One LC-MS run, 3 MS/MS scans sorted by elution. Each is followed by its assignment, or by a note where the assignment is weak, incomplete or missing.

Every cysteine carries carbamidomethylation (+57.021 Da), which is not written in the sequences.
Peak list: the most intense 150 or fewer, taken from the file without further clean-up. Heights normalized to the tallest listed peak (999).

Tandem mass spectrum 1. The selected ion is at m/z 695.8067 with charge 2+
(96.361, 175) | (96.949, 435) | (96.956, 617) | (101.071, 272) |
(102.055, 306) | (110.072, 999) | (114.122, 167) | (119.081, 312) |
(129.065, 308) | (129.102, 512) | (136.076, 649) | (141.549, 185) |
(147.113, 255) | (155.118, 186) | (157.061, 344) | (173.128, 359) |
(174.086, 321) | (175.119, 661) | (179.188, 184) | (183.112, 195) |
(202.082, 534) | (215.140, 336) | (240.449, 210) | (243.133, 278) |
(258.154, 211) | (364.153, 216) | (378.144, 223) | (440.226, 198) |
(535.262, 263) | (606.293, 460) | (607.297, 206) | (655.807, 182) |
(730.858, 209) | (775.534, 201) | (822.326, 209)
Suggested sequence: no peptide assigned

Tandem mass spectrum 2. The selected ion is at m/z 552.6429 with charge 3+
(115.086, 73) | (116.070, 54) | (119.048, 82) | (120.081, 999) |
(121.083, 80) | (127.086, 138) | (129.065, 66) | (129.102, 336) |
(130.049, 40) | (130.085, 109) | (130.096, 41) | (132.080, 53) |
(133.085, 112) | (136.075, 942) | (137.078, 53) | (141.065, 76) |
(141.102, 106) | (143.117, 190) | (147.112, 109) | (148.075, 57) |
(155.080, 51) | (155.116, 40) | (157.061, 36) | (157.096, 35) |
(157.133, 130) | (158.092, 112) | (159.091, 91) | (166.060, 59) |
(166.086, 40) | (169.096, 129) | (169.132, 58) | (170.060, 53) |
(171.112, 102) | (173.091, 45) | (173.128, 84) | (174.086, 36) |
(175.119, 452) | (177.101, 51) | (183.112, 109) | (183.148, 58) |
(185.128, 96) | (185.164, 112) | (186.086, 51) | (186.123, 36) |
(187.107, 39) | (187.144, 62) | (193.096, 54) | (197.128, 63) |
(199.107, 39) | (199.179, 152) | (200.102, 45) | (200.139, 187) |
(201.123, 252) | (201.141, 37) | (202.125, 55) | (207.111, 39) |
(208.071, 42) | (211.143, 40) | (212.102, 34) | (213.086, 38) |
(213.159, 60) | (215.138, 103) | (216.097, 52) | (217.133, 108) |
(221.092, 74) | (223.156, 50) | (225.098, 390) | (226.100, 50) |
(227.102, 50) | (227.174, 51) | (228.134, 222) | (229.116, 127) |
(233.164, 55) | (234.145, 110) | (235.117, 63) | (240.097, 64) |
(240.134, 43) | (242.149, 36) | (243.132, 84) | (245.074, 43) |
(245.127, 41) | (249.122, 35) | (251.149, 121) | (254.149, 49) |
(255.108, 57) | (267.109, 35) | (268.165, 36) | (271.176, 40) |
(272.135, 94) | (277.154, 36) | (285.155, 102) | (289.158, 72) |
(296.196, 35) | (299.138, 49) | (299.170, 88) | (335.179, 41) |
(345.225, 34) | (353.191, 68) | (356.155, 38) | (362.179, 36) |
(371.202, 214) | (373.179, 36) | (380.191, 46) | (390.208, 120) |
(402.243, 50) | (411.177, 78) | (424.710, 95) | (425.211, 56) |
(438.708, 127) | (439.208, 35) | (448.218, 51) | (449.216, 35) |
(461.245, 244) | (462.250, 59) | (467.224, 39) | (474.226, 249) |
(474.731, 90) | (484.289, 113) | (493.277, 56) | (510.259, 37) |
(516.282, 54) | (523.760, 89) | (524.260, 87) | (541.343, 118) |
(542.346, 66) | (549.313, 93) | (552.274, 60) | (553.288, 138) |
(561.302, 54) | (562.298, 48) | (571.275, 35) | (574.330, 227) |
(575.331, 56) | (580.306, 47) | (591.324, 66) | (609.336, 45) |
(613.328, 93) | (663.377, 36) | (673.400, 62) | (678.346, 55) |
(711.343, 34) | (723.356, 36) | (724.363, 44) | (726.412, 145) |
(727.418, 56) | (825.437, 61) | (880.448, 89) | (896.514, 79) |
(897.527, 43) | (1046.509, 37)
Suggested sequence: YGINLAQGILELHSK, 0.99
Calculated monoisotopic mass: 1654.9043 Da
Matched intensity: 20%
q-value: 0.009
Matched peaks: 129.102 [y1-H2O] | 130.085 [y1-NH3] | 136.075 [Y immonium] | 137.078 [Y immonium iso1] | 147.112 [y1] | 177.101 [y3-H2O^2] | 193.096 [a2] | 221.092 [b2] | 234.145 [y2] | 353.191 [y3-H2O] | 371.202 [y3] | 448.218 [b4] | 484.289 [y4] | 561.302 [b5] | 613.328 [y5] | 726.412 [y6] | 727.418 [y6 iso1] | 896.514 [y8]

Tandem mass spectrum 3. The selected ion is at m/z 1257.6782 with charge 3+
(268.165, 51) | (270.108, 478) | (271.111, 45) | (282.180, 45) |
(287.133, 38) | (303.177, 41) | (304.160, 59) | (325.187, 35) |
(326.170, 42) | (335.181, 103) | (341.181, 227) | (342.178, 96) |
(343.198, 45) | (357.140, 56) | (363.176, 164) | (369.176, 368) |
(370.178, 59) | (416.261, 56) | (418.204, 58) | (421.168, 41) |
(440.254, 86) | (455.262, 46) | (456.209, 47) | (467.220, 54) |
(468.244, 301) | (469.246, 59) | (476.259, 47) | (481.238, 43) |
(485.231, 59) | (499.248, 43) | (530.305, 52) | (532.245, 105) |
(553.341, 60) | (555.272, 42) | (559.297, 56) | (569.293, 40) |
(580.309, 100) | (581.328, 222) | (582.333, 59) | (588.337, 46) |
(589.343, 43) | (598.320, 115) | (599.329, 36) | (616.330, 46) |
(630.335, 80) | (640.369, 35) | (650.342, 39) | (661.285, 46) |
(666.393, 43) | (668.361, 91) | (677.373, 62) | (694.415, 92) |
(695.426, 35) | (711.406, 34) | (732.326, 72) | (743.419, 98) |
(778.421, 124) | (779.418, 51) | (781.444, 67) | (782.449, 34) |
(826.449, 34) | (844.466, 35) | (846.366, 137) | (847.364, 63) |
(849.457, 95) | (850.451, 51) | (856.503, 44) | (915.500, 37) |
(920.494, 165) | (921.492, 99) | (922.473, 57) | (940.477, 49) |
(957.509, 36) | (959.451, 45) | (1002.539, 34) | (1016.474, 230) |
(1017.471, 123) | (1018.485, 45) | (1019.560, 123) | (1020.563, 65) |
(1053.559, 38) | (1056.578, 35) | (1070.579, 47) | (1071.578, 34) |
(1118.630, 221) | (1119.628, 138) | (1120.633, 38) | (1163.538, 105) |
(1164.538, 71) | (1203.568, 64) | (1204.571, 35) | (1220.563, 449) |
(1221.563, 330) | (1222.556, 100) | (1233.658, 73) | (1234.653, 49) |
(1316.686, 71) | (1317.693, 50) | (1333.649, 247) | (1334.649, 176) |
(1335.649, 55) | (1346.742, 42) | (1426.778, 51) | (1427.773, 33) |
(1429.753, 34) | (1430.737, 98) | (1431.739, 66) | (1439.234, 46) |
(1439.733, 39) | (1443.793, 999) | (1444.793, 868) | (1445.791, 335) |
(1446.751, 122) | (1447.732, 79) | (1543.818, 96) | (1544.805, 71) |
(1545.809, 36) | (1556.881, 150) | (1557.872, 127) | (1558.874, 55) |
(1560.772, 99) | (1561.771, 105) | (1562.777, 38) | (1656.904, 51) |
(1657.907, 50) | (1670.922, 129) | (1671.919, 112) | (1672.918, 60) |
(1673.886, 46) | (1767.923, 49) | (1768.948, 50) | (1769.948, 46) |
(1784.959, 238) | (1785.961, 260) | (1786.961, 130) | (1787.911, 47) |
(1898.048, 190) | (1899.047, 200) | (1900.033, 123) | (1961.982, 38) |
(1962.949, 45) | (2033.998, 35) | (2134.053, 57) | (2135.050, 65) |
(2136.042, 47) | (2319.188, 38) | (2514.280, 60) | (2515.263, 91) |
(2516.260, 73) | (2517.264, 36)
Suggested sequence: no reliable match
Part of the spectrum fits: LAGTSSVINNLPLDVVAATFNLQR, 2+, precursor 1257.19. Ions: 303.177 [y2] | 343.198 [b4] | 416.261 [y3] | 530.305 [y4] | 616.330 [b7] | 677.373 [y5] | 778.421 [y6] | 849.457 [y7] | 920.494 [y8] | 1019.560 [y9] | 1070.579 [b11] | 1118.630 [y10] | 1233.658 [y11] | 1346.742 [y12] | 1443.793 [y13] | 1556.881 [y14] | 1670.922 [y15] | 1784.959 [y16] | 1898.048 [y17]

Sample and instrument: The digesting enzyme was trypsin. Fragmentation: HCD.